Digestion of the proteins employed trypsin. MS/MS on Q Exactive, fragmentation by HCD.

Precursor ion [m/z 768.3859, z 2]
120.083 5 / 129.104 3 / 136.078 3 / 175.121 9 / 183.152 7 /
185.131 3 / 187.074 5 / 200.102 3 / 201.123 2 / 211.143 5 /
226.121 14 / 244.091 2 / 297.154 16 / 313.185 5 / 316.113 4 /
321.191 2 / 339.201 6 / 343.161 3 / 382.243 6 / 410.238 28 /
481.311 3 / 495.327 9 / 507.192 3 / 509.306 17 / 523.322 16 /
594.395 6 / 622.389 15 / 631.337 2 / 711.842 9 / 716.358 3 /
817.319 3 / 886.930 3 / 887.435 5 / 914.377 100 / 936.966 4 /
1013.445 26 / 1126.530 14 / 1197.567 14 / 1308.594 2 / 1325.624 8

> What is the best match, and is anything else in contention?
LPQALVPYFGC(cam)DR
Confidence in the match: 0.99
Close rivals: none in contention

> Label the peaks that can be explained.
{"y4": 507.192, "y6": 817.319, "y7": 914.377, "y8": 1013.445, "y9": 1126.530, "y10": 1197.567, "y11": 1325.624, "y12^2": 711.842, "b2": 211.143, "b3": 339.201, "b4": 410.238, "b5": 523.322, "b6": 622.389, "y11-NH3": 1308.594, "b3-H2O": 321.191, "a4": 382.243, "a5": 495.327, "a6": 594.395, "internal-QA": 200.102, "internal-PQA": 297.154, "internal-QAL": 313.185, "internal-PQALV": 509.306}

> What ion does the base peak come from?
Identity of m/z 914.377: y7 - the last 7 residues (PYFGCDR), charge 1+.

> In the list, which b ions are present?
b2, b3, b4, b5 and b6.

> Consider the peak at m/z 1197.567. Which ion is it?
At m/z 1197.567: y10, corresponding to the last 10 residues (ALVPYFGCDR), charge 1+.

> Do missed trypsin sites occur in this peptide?
Zero missed sites.